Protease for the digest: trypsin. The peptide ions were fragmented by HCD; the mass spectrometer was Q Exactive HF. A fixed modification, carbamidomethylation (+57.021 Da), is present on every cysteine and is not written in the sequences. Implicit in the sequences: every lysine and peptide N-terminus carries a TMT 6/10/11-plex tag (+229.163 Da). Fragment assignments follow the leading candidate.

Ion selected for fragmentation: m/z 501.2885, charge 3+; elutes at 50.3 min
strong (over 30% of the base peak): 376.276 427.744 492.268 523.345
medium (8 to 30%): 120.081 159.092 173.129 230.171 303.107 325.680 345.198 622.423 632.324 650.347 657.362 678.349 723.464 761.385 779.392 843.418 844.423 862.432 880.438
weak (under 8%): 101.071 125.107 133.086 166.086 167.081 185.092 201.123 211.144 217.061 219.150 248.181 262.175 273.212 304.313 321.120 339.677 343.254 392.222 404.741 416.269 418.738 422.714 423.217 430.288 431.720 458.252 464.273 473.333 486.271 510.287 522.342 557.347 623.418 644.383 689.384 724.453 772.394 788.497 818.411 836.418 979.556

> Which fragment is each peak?
376.276	y1
523.345	y2
262.175	y2²⁺
622.423	y3
723.464	y4
345.198	b1
492.268	b2
678.349	b3
779.392	b4
880.438	b5
761.385	b4-H2O
862.432	b5-H2O
464.273	a2
650.347	a3
173.129	int(TV-CO)
201.123	int(TV)
120.081	immonium F
159.092	immonium W
230.171	tag ion

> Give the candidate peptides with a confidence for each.
  DFWTTVFK	0.99

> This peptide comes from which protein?
Trafficking protein particle complex subunit 6B (Trappc6b, D3ZES2), residues 71 to 78.

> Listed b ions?
b1, b2, b3, b4 and b5.

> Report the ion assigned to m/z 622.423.
m/z 622.423 is y3: the last 3 residues (VFK), charge 1+.

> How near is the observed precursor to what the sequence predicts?
Error +3.6 ppm vs. calculated m/z 501.2867.